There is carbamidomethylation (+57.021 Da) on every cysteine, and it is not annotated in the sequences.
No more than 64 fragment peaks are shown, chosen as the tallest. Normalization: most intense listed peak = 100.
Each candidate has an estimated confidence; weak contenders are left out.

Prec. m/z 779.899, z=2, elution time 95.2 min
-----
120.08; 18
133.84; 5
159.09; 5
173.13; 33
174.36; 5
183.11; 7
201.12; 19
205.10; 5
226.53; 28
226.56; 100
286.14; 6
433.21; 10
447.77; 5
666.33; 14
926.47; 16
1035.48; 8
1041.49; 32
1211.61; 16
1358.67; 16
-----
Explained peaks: 666.33 = y5 | 926.47 = y7 +FI | 1041.49 = y8 +D | 1211.61 = y10 +GI | 1358.67 = y11 +F | 201.12 = b2 +TV | 183.11 = b2-H2O | 173.13 = a2 | 205.10 = internal FG | 286.14 = internal GID | 433.21 = internal FGID | 120.08 = imm. F
Best match: TVFGIDFIYDNVR
Confidence: 90%
Mods: none
Molecular formula: C73H107N17O21
Intensity explained: 55%
Cleavages seen: 5 of 12
Measured neutral mass: 1557.783 Da

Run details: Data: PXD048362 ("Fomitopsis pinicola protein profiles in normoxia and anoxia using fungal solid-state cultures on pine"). The analysed material came from Fomitopsis pinicola. Proteolytic enzyme: trypsin. The instrument used was Orbitrap Exploris 480.